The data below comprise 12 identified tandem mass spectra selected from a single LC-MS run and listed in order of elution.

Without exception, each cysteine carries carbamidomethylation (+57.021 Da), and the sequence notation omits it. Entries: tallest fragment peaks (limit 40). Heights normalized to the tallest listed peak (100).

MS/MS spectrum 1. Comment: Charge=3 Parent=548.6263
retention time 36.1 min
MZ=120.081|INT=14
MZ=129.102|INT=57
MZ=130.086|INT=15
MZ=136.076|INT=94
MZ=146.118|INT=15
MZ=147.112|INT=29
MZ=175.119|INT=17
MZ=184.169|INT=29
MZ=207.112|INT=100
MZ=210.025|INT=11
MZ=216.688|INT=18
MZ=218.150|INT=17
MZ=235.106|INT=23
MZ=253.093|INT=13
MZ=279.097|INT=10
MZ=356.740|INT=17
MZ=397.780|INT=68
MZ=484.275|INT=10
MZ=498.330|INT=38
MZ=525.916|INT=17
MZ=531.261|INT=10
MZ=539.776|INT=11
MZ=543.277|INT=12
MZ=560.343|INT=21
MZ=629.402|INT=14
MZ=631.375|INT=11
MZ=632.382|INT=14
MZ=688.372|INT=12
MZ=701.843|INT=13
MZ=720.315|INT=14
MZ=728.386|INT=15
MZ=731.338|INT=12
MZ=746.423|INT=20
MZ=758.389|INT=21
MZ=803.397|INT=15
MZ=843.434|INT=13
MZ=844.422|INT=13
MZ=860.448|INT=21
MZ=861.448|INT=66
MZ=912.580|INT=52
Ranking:
1. KLEELDLDEQQRK	90%
Calculated mass: 1642.8526 Da
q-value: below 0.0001
Protein: Dual specificity mitogen-activated protein kinase kinase 2 (Map2k2, Q63932)
Position in protein: 40-52
Peaks accounted for: 147.112 [y1], 688.372 [y5], 803.397 [y6], 701.843 [y11++], 758.389 [y12++], 728.386 [b6], 543.277 [b9++], 129.102 [y1-H2O], 130.086 [y1-NH3]

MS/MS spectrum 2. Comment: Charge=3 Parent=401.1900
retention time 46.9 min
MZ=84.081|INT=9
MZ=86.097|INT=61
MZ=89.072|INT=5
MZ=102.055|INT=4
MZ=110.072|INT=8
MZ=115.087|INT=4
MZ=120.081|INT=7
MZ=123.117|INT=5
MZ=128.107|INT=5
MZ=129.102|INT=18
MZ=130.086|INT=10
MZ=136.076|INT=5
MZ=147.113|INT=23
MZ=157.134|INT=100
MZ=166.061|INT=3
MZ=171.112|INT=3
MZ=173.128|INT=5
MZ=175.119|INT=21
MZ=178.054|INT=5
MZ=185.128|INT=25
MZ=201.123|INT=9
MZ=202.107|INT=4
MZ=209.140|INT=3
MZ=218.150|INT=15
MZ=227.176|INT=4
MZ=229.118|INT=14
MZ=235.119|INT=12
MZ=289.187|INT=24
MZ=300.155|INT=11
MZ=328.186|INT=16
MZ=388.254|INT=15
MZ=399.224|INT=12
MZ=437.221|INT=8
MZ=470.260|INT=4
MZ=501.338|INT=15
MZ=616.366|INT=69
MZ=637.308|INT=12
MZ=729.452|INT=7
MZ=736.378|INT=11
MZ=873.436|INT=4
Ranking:
1. ACPHVWFER	90%
Calculated mass: 1200.5498 Da
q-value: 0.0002
Peaks accounted for: 175.119 [y1], 637.308 [y4], 736.378 [y5], 873.436 [y6], 437.221 [y6++], 102.055 [Imm-E], 110.072 [Imm-H], 120.081 [Imm-F]

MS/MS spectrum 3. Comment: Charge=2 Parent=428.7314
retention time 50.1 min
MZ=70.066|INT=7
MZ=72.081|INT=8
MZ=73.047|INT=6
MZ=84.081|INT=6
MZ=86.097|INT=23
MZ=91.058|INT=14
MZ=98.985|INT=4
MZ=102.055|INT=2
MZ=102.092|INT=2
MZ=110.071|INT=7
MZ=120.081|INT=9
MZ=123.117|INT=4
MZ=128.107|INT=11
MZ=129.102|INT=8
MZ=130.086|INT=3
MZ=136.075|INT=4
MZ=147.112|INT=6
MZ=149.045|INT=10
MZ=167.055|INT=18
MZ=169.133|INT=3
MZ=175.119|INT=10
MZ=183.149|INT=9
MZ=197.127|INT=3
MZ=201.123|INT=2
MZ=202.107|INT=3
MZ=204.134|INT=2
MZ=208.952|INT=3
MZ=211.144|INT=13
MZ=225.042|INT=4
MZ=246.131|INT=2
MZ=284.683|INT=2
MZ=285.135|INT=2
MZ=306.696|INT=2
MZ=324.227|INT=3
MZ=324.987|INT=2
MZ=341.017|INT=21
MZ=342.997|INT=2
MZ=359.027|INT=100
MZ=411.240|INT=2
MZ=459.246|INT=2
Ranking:
1. AGLFYTGK	90%
Calculated mass: 855.4491 Da
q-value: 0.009
Peaks accounted for: 147.112 [y1], 204.134 [y2], 129.102 [y1-H2O], 130.086 [y1-NH3], 84.081 [Imm-K-NH3], 86.097 [Imm-L/I], 120.081 [Imm-F], 136.075 [Imm-Y]

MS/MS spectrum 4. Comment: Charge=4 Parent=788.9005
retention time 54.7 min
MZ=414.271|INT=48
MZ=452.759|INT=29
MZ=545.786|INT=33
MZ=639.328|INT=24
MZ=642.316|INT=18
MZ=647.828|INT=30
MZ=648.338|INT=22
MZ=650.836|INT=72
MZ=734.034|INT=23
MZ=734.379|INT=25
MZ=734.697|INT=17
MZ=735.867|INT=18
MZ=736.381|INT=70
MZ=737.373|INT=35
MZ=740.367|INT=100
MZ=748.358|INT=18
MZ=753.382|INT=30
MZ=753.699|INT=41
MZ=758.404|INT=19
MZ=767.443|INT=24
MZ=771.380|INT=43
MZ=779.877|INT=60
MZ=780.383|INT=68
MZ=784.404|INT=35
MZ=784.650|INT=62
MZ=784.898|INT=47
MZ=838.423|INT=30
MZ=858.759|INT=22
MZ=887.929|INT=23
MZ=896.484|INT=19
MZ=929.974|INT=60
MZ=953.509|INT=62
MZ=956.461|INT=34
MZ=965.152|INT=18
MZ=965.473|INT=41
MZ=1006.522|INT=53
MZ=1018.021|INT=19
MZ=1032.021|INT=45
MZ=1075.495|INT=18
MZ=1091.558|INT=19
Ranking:
1. RLQNVGVHVTHHHVEDGFHGTFSFPGLK	90%
Calculated mass: 3151.5853 Da
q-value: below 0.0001
Protein: Arylacetamide deacetylase (Aadac, Q99PG0)
Position in protein: 354-381
Peaks accounted for: 414.271 [y4], 896.484 [y8], 953.509 [y9], 545.786 [y10++], 647.828 [y12++], 887.929 [y16++], 956.461 [y17++], 767.443 [b7], 452.759 [b8++], 758.404 [b13++], 929.974 [b16++], 639.328 [b17+++], 1032.021 [b18++], 734.034 [b19+++], 784.404 [precursor-H2O++++], 784.650 [precursor-NH3++++], 784.898 [precursor-NH3++++ isotope]

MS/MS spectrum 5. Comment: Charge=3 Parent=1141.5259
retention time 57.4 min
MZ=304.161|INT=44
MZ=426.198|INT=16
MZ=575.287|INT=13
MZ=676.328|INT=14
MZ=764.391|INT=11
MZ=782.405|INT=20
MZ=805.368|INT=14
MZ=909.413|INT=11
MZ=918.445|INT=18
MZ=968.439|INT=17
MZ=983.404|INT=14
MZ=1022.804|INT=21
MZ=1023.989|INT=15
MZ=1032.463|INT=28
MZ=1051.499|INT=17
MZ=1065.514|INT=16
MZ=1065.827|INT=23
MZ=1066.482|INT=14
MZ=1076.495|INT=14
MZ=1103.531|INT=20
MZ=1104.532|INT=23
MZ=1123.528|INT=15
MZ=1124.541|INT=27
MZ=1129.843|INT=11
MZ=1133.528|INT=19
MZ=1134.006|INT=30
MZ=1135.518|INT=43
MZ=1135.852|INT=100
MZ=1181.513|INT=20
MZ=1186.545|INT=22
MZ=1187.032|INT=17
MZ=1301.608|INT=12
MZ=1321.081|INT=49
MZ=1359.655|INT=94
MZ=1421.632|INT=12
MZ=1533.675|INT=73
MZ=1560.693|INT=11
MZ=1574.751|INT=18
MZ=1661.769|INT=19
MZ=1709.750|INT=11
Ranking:
1. EVKPGAAEPGDSGPASSSHSSQPSAWIETGVDER	90%
Calculated mass: 3421.5658 Da
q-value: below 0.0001
Protein: 2',5'-phosphodiesterase 12 (Pde12, Q3TIU4)
Position in protein: 199-232
Peaks accounted for: 304.161 [y2], 575.287 [y5], 676.328 [y6], 805.368 [y7], 918.445 [y8], 1104.532 [y9], 1359.655 [y12], 1574.751 [y14], 1661.769 [y15], 1186.545 [y23++], 1321.081 [y26++], 1533.675 [y31++], 782.405 [b8], 1051.499 [b11], 968.439 [b21++], 1032.463 [b22++], 1134.006 [y22-H2O++], 764.391 [b8-H2O], 1135.518 [precursor-H2O+++], 1135.852 [precursor-NH3+++], 426.198 [internal-PGAAE]

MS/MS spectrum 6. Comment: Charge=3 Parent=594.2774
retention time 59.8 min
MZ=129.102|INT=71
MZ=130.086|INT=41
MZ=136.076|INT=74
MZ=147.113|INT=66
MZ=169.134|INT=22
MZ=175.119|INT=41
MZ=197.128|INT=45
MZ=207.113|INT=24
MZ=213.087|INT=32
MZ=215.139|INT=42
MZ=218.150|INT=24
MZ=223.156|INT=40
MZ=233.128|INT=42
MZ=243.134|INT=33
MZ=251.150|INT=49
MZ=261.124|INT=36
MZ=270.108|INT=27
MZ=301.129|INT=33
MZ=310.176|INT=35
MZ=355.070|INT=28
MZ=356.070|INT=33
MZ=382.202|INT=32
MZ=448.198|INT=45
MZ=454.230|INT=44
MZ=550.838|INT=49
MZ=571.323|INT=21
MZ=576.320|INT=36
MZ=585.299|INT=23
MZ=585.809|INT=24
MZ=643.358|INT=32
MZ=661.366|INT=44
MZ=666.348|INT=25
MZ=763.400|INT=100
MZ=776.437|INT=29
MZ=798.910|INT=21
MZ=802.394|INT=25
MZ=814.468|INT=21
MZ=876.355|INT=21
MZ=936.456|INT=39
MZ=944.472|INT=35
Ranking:
1. M(ox)APYQGPDAAPGALDYK	90%
Calculated mass: 1779.8138 Da
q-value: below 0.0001
Protein: Alpha-actinin-4 (Actn4, P57780)
Position in protein: 884-900
Peaks accounted for: 147.113 [y1], 310.176 [y2], 666.348 [y6], 763.400 [y7], 382.202 [y7++], 876.355 [b8], 129.102 [y1-H2O], 130.086 [y1-NH3], 270.108 [internal-GPD], 454.230 [internal-PGALD], 136.076 [Imm-Y]

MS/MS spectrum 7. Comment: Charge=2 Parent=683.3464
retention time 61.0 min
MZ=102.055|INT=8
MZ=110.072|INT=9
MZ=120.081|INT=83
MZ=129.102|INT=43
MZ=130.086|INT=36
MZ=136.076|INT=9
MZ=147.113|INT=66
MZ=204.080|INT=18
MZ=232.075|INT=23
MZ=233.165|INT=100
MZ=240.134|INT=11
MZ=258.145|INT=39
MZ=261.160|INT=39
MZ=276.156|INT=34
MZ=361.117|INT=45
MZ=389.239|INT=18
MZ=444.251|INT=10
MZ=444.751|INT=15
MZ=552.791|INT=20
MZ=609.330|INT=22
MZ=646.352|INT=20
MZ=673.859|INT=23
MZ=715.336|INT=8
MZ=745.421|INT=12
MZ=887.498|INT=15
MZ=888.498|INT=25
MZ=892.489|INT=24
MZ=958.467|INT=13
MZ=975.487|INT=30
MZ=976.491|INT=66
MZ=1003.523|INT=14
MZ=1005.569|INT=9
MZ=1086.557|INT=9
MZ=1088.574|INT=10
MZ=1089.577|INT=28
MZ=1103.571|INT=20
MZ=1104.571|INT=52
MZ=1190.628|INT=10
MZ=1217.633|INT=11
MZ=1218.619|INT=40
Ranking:
1. CAEIFVGGQSIGK	99%
Calculated mass: 1364.6758 Da
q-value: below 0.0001
Protein: Phenylalanine--tRNA ligase beta subunit (Farsb, Q9WUA2)
Position in protein: 548-560
Peaks accounted for: 147.113 [y1], 646.352 [y7], 745.421 [y8], 892.489 [y9], 1005.569 [y10], 232.075 [b2], 361.117 [b3], 129.102 [y1-H2O], 130.086 [y1-NH3], 204.080 [a2], 240.134 [internal-SIG-H2O], 258.145 [internal-SIG], 102.055 [Imm-E], 120.081 [Imm-F]
Apparently also in the isolation window: FLTDLRNDIEK (2+, m/z 682.36): 261.160 [b2], 276.156 [y2], 389.239 [y3], 887.498 [y7], 975.487 [b8], 1088.574 [b9], 1103.571 [y9]

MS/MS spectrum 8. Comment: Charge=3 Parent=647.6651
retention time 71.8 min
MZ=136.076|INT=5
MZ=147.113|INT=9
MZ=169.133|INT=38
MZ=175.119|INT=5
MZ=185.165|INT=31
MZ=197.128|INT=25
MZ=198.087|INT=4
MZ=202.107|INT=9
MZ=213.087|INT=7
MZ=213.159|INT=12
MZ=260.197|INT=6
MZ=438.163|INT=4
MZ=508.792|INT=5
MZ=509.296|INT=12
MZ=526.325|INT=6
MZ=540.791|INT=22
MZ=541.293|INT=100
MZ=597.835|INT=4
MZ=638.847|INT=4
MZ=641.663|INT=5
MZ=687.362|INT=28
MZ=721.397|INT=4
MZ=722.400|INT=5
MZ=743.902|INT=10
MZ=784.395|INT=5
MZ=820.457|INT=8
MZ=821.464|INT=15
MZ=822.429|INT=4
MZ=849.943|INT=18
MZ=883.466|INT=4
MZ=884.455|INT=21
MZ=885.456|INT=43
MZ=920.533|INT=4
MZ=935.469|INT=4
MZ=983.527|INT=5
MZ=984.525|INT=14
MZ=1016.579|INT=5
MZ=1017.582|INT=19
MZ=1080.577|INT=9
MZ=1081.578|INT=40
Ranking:
1. QNPDIPQLEPSDYLRR	90%
Calculated mass: 1939.9752 Da
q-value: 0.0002
Protein: Peroxisomal bifunctional enzyme (Ehhadh, Q9DBM2)
Position in protein: 680-695
Peaks accounted for: 175.119 [y1], 722.400 [y5], 638.847 [y10++], 687.362 [y11++], 743.902 [y12++], 849.943 [y14++], 438.163 [b4-NH3], 641.663 [precursor-H2O+++], 136.076 [Imm-Y]
Apparently also in the isolation window: VLPVYM(ox)NSLLK (2+, m/z 646.87): 147.113 [y1], 213.159 [b2], 260.197 [y2], 721.397 [y6], 884.455 [y7], 983.527 [y8], 1080.577 [y9]

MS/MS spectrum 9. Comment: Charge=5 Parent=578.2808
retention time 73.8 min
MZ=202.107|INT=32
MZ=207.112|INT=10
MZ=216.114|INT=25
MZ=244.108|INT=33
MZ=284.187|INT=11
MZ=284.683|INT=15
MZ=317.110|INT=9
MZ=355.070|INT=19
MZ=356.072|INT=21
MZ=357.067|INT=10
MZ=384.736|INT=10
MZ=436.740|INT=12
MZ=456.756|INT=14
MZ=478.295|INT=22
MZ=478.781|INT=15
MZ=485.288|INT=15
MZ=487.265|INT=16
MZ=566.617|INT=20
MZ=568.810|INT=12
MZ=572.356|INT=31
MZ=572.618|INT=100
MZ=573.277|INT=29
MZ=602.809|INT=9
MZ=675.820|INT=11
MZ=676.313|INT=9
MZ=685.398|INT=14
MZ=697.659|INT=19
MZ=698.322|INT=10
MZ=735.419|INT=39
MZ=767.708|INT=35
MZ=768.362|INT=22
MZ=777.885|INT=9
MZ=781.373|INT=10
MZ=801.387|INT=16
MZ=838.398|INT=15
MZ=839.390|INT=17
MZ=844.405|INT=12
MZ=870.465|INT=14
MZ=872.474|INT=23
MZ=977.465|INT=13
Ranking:
1. LGWETPLHFDHSTYTETHYGQVLR	90%
Calculated mass: 2886.3725 Da
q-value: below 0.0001
Protein: Myosin XVB (Myo15b, I7HPW8)
Position in protein: 2814-2837
Peaks accounted for: 572.356 [y5], 735.419 [y6], 872.474 [y7], 436.740 [y7++], 487.265 [y8++], 777.885 [y13++], 977.465 [y16++], 697.659 [y17+++], 767.708 [y19+++], 801.387 [y20+++], 844.405 [y21+++]

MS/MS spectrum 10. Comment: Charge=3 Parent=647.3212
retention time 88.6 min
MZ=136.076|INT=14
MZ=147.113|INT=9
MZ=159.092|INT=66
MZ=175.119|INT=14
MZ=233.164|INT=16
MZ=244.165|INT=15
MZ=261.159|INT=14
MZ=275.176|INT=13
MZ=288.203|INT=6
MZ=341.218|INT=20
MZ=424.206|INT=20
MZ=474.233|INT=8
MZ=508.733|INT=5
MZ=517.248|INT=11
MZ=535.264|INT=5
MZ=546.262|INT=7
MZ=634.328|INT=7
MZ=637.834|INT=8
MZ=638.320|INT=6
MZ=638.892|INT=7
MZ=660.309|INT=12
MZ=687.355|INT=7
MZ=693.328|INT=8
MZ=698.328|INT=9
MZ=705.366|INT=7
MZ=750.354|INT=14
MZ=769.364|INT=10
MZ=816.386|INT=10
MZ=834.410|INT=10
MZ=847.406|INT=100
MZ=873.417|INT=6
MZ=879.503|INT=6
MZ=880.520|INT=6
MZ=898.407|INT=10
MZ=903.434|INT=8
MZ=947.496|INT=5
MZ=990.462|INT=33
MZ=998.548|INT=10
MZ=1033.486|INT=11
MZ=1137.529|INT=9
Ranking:
1. LSEEASQALIEAYVNM(ox)R	90%
Calculated mass: 1938.9357 Da
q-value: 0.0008
Protein: DNA replication licensing factor MCM4 (Mcm4, P49717)
Position in protein: 701-717
Peaks accounted for: 175.119 [y1], 535.264 [y4], 698.328 [y5], 769.364 [y6], 898.407 [y7], 634.328 [y5-CH4SO], 705.366 [y6-CH4SO], 834.410 [y7-CH4SO], 947.496 [y8-CH4SO], 136.076 [Imm-Y]

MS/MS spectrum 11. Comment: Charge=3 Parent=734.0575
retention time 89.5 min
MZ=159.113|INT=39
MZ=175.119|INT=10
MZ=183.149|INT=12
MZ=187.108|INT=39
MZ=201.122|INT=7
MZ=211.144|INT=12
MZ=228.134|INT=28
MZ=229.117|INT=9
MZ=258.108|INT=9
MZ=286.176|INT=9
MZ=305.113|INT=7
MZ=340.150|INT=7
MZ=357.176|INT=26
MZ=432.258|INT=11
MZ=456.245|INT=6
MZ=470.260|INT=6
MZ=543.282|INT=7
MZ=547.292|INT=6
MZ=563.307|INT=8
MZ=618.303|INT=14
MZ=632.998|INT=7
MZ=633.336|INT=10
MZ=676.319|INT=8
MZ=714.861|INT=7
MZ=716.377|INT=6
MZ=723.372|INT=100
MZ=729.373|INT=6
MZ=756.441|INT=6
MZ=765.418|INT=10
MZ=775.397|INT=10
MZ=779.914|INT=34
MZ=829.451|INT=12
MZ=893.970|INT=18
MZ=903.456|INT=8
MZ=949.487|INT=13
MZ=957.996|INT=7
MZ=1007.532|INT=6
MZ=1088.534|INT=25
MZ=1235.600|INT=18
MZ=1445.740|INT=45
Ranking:
1. SVVQEVLPLFGQQVEDKER	99%
Calculated mass: 2199.1535 Da
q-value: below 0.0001
Protein: Diacylglycerol kinase theta (Dgkq, Q6P5E8)
Position in protein: 417-435
Peaks accounted for: 175.119 [y1], 432.258 [y3], 775.397 [y6], 903.456 [y7], 1088.534 [y9], 1235.600 [y10], 618.303 [y10++], 1445.740 [y12], 723.372 [y12++], 779.914 [y13++], 829.451 [y14++], 893.970 [y15++], 957.996 [y16++], 1007.532 [y17++], 187.108 [b2], 286.176 [b3], 543.282 [b5], 714.861 [y12-NH3++], 949.487 [y16-NH3++], 159.113 [a2], 183.149 [internal-LP-CO], 201.122 [internal-EV-CO], 211.144 [internal-LP], 228.134 [internal-VQ], 229.117 [internal-EV], 258.108 [internal-QE], 357.176 [internal-VQE], 456.245 [internal-VVQE], 470.260 [internal-QEVL]

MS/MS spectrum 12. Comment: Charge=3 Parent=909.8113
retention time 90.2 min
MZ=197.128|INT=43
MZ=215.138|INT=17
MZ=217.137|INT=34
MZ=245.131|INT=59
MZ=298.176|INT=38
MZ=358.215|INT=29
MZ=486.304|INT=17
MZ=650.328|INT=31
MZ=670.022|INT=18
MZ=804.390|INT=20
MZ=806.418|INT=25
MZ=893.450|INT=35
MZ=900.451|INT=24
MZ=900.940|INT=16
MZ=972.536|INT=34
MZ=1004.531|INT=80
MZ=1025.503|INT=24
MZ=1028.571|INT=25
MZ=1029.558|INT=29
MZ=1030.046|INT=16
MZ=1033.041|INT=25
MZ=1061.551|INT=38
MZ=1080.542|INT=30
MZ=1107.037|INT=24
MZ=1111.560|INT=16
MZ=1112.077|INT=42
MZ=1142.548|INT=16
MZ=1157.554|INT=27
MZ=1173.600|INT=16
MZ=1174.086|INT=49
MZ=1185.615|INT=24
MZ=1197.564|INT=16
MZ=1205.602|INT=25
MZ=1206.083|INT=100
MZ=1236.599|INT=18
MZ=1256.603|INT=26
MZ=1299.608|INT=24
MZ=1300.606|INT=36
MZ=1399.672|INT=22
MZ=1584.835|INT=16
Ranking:
1. IMLFTGGPPTQGPGM(ox)VVGDELKTPIR	90%
Calculated mass: 2726.4135 Da
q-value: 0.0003
Protein: Protein transport protein Sec23B (Sec23b, Q9D662)
Position in protein: 288-313
Peaks accounted for: 486.304 [y4], 1028.571 [y9], 1584.835 [y15], 1004.531 [y19++], 1033.041 [y20++], 1061.551 [y21++], 1112.077 [y22++], 1185.615 [y23++], 245.131 [b2], 358.215 [b3], 972.536 [y19-CH4SO++], 1029.558 [y21-CH4SO++], 217.137 [a2]
Apparently also in the isolation window: LTTPTYGDLNHLVSATM(ox)SGVTTCLR (3+, m/z 908.78): 215.138 [b2], 650.328 [y5], 806.418 [y7], 893.450 [y8], 1299.608 [y12]

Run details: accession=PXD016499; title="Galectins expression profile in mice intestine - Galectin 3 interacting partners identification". Organism(s): Mus musculus. Experimental condition: strain: C57BL/6; material: jejunum enterocytes. The digest was prepared with trypsin. Precursor fragmentation: HCD.